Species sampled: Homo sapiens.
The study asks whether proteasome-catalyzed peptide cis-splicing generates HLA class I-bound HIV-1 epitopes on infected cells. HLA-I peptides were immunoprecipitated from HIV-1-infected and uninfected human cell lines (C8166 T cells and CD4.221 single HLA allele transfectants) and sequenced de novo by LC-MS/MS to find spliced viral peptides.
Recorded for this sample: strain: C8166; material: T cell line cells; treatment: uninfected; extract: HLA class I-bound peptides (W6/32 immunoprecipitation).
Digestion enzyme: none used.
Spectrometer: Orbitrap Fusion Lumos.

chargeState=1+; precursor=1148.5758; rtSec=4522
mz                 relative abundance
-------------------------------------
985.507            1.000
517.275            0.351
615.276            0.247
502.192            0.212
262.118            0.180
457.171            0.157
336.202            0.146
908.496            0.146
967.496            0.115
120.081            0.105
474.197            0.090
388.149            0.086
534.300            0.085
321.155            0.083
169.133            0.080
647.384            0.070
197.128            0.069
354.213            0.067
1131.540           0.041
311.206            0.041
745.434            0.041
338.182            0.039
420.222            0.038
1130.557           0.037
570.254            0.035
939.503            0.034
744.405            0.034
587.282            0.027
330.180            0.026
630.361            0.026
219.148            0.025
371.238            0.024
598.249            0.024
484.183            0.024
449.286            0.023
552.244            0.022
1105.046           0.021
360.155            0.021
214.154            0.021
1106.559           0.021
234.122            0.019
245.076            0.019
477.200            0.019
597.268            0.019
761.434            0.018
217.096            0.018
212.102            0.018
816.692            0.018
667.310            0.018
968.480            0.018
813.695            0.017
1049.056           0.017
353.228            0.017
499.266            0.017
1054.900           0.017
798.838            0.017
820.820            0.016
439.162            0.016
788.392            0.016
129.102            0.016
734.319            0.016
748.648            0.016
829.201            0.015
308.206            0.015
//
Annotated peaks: 338.18 = y2, 534.30 = y4, 647.38 = y5, 761.43 = y6, 908.50 = y7, 388.15 = b3, 502.19 = b4, 615.28 = b5, 967.50 = b8, 517.28 = y4-NH3, 630.36 = y5-NH3, 744.41 = y6-NH3, 484.18 = b4-H2O, 597.27 = b5-H2O, 598.25 = b5-NH3, 360.16 = a3, 474.20 = a4, 587.28 = a5, 939.50 = a8, 1130.56 = p-H2O, 1131.54 = p-NH3, 353.23 = internal PVR, 120.08 = immonium F
Peptide: [-17.0265]-QEFNLPVRY
Confidence: 0.99
Competing matches: -
PTMs: cyclisation to pyroglutamate on the N-terminus
Chemical formula: C54H77N13O15
Theoretical neutral mass: 1147.5662 Da
Precursor error: +2.0 ppm
Matched intensity: 43%
Bonds covered: 6 of 8
From protein: Mannose-1-phosphate guanylyltransferase regulatory subunit alpha (GMPPA, Q96IJ6)
Residues: 74-82
Protein's organism: Homo sapiens
Observed mass: 1147.569 Da
Stretches of unproven order: Q1-E2, P6-V7